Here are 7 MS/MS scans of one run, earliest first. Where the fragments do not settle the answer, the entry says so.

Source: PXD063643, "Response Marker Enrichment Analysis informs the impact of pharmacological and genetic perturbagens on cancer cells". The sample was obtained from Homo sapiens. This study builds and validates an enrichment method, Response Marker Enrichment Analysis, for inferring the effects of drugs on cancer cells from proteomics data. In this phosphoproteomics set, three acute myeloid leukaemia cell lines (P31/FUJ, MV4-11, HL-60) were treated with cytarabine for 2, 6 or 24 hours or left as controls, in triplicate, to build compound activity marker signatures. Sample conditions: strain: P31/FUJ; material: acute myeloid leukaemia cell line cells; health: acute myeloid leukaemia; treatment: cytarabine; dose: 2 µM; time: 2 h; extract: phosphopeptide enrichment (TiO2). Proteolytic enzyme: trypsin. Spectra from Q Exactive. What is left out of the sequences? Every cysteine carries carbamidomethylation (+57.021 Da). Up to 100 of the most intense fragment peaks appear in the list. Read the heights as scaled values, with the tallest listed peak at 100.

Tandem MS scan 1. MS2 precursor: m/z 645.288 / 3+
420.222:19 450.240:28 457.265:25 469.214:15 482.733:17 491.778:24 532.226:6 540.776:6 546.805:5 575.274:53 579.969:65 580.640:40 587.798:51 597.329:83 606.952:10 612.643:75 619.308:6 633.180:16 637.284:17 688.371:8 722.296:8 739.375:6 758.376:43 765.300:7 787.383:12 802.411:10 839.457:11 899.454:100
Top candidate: S[+79.9663]RSNS[+79.9663]KSKPNLPSESR - 0.20; alternatively SRS[+79.9663]NS[+79.9663]KSKPNLPSESR - 0.15; alternatively S[+79.9663]RS[+79.9663]NSKSKPNLPSESR - 0.15; alternatively S[+79.9663]RSNSKS[+79.9663]KPNLPSESR - 0.15
The fragments leave the site open.
Peak labels for the first candidate: 450.240 = y8^2+; 469.214 = b8-H3PO4^2+; 575.274 = y5; 612.643 = prec-H3PO4^3+; 688.371 = y6; 722.296 = b6-H3PO4; 802.411 = y7; 899.454 = y8

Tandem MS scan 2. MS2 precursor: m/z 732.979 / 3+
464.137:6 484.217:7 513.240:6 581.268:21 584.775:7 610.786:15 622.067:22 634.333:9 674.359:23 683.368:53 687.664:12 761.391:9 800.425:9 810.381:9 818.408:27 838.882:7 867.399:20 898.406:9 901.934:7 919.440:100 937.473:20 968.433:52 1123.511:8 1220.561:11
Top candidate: TCSDGGPSSELAHS[+79.9663]PTNSGKK - 0.50; alternatively TCSDGGPSSELAHSPTNS[+79.9663]GKK - 0.25; alternatively TCSDGGPSSELAHSPT[+79.9663]NSGKK - 0.15
The fragments leave the site open.
From protein: Inactive tyrosine-protein kinase PRAG1 (PRAG1, Q86YV5)
Peak labels for the first candidate: 464.137 = b4; 761.391 = y15-H3PO4^2+; 800.425 = y8-H3PO4; 810.381 = y15^2+; 818.408 = y17-H3PO4^2+; 838.882 = y16^2+; 867.399 = y17^2+; 898.406 = y8; 919.440 = y19-H3PO4^2+; 937.473 = y9-H3PO4; 968.433 = y19^2+

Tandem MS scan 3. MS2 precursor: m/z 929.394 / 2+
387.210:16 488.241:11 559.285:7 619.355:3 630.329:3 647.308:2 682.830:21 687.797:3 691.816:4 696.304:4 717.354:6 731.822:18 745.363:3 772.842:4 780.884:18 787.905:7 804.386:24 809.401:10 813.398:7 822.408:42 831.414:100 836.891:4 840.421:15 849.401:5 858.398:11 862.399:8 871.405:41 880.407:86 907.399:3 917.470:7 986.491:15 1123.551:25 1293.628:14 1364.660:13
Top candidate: TPVAS[+79.9663]THS[+79.9663]ISSAATPDR - 0.75; alternatively TPVAST[+79.9663]HS[+79.9663]ISSAATPDR - 0.20
The fragments leave the site open.
From protein: MAP/microtubule affinity-regulating kinase 3 (MARK3, P27448)
Peak labels for the first candidate: 559.285 = y5; 696.304 = y13-H3PO4^2+; 717.354 = y7; 731.822 = y14-H3PO4^2+; 804.386 = y8; 880.407 = prec-H3PO4^2+; 917.470 = y9; 986.491 = y10-H3PO4; 1123.551 = y11-H3PO4

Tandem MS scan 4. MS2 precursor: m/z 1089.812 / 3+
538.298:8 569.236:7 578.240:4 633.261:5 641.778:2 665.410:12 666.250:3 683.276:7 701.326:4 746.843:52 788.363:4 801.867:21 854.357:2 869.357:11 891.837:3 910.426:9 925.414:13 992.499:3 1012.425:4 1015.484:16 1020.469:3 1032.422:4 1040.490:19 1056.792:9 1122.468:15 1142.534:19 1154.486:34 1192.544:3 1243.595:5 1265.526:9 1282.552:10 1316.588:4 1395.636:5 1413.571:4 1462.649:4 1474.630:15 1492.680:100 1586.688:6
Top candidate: QTNNQNWGS[+79.9663]QPIAQQPLQGGDHSGNYGYK - 0.90
Modified residues: phosphorylation on S9
Monoisotopic mass: 3266.4167 Da
From protein: Heterogeneous nuclear ribonucleoprotein Q (SYNCRIP, O60506)
Peak labels: 538.298 = internal PIAQQ; 569.236 = b5-NH3; 633.261 = y12-NH3^2+; 641.778 = y12^2+; 683.276 = b6-NH3; 701.326 = y6; 746.843 = y14^2+; 788.363 = y7; 801.867 = y15-H2O^2+; 869.357 = b7-NH3; 910.426 = y17^2+; 925.414 = y8; 1012.425 = b9-H3PO4; 1015.484 = y19^2+; 1142.534 = y22-H3PO4^2+; 1154.486 = y11; 1265.526 = y12-NH3; 1282.552 = y12; 1395.636 = y13; 1462.649 = y26^2+; 1492.680 = y14

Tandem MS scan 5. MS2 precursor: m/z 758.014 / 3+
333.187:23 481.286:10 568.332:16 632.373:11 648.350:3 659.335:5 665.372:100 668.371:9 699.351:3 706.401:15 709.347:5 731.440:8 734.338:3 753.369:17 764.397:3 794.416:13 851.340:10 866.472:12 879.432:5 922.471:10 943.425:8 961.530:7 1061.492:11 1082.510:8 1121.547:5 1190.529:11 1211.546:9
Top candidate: ANTLS[+79.9663]HFPIECQEPPQPAR - 0.60; alternatively ANT[+79.9663]LSHFPIECQEPPQPAR - 0.30
The fragments leave the site open.
From protein: TBC1 domain family member 1 (TBC1D1, Q86TI0)
Peak labels for the first candidate: 333.187 = y6^2+; 648.350 = y6-NH3; 665.372 = y6; 734.338 = y18^3+; 753.369 = b7-H3PO4; 794.416 = y7; 851.340 = b7; 922.471 = y8; 1061.492 = b9; 1082.510 = y9; 1190.529 = b10; 1211.546 = y10

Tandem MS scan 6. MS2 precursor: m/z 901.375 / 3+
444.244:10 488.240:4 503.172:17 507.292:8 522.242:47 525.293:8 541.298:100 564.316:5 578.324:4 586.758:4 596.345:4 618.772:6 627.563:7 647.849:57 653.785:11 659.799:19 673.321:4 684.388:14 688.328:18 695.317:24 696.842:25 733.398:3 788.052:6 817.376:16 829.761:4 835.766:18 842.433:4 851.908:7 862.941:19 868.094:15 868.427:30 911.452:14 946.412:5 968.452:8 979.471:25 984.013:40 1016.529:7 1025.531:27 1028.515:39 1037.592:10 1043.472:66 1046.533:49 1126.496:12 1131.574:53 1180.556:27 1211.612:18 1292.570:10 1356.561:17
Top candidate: TLS[+79.9663]VAAAFNEDEDSEPEEM[+15.9949]PPEAK - 0.40; alternatively T[+79.9663]LSVAAAFNEDEDSEPEEM[+15.9949]PPEAK - 0.30; alternatively TLSVAAAFNEDEDS[+79.9663]EPEEM[+15.9949]PPEAK - 0.20
The fragments leave the site open.
From protein: PEST proteolytic signal-containing nuclear protein (PCNP, Q8WW12)
Peak labels for the first candidate: 444.244 = y4; 522.242 = y9^2+; 525.293 = b6-H3PO4; 541.298 = y5; 586.758 = y10^2+; 596.345 = b7-H3PO4; 688.328 = y6; 817.376 = y7; 946.412 = y8; 979.471 = y9-CH4SO; 1043.472 = y9; 1356.561 = y12-H2O

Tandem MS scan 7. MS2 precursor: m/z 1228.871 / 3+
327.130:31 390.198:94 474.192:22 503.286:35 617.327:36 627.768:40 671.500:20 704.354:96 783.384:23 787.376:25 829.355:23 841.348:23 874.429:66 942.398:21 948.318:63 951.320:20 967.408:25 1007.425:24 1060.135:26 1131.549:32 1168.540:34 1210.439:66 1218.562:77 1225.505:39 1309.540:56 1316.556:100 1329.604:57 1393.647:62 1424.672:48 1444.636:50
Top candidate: EGSAFEDDDMLVSTTTSNLLLESEQS[+79.9663]TSNLNEK - 0.65; alternatively EGSAFEDDDMLVSTTTSNLLLESEQST[+79.9663]SNLNEK - 0.25
The fragments leave the site open.
From protein: Double-strand-break repair protein rad21 homolog (RAD21, O60216)
Peak labels for the first candidate: 327.130 = b4-H2O; 390.198 = y3; 474.192 = b5-H2O; 503.286 = y4; 617.327 = y5; 704.354 = y6; 787.376 = y14-H3PO4^2+; 874.429 = y8-H3PO4; 948.318 = b9-H2O; 1131.549 = y10-H3PO4; 1210.439 = b11; 1218.562 = y11-H3PO4; 1309.540 = b12; 1316.556 = y11